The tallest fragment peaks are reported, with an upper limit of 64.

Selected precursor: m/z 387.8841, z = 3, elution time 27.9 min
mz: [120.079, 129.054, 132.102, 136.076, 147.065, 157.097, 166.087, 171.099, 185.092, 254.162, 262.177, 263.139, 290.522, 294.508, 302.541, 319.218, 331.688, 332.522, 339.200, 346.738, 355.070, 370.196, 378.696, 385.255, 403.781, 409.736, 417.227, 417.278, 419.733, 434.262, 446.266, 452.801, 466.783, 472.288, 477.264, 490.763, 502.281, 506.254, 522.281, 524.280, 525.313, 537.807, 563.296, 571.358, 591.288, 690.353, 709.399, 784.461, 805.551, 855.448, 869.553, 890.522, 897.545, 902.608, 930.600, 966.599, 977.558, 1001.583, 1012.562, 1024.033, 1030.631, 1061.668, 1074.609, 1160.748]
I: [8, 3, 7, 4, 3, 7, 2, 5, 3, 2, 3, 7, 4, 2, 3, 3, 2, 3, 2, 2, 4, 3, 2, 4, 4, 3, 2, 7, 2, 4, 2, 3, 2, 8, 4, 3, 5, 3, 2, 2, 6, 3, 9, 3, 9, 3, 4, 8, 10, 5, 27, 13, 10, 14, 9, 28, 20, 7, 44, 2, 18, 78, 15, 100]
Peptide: SPRSYVSPRI - 99%
Formula: C51H84N16O15
Monoisotopic mass: 1160.6302 Da
Protein: WW domain-containing adapter protein with coiled-coil (WAC, Q9BTA9)
Observed mass: 1160.630 Da
Residues whose order the peaks leave open: S4-Y5, P8-R9
Marked peaks:
y1: 132.10
Y immonium: 136.08
a2: 157.10
b3++: 171.10
b2: 185.09
y3: 385.26
y4: 472.29
y9++: 537.81
a5: 563.30
y5: 571.36
b5: 591.29
b6: 690.35
y8: 977.56
y9: 1074.61

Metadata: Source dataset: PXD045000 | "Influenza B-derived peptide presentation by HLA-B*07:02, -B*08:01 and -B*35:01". Organism of origin: Homo sapiens. Sample conditions: strain: C1R.B*07:02; material: B-lymphoblastoid cells; genotype: transfected with HLA-B*07:02; treatment: uninfected; extract: HLA class I peptides immunopurified with W6/32 antibody; fraction: pool 4. The experiment did not involve protease digestion of the sample. Source instrument: Q Exactive.